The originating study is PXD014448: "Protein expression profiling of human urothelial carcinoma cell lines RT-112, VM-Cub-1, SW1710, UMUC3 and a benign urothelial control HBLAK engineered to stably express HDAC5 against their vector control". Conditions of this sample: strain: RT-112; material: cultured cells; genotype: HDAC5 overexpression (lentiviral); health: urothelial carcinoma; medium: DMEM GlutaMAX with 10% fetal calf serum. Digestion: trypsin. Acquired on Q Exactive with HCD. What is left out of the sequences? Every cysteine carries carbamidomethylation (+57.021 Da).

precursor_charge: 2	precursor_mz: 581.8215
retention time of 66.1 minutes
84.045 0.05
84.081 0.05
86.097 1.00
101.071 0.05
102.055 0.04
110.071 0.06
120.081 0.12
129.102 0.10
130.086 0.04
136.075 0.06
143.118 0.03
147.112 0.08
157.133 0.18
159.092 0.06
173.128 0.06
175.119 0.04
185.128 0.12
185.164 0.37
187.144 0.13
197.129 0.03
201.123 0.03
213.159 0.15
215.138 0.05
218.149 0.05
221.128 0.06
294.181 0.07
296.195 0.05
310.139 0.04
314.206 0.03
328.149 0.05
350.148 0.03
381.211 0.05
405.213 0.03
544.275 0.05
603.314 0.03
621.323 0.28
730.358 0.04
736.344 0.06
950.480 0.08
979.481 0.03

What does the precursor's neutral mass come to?
1161.628 Da = 2 × (m/z − 1.00728).

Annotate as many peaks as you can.
147.112 y1 +K | 294.181 y2 +F | 621.323 y5 +PTE | 736.344 y6 +D | 950.480 y8 +TI | 213.159 b2 +VL | 314.206 b3 +T | 129.102 y1-H2O | 130.086 y1-NH3 | 405.213 y3-H2O | 603.314 y5-H2O | 296.195 b3-H2O | 185.164 a2 | 187.144 int. LT-CO | 197.129 int. LT-H2O | 215.138 int. LT | 310.139 int. PTE-H2O | 328.149 int. PTE | 84.045 Imm-E-H2O | 84.081 Imm-K-NH3 | 86.097 Imm-L/I | 102.055 Imm-E | 120.081 Imm-F

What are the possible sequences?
{"VLTIDPTEFK": "99%"}

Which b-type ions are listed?
b2 and b3.

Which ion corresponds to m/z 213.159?
That's b2 at m/z 213.159, in other words the first 2 residues (VL), charge 1+.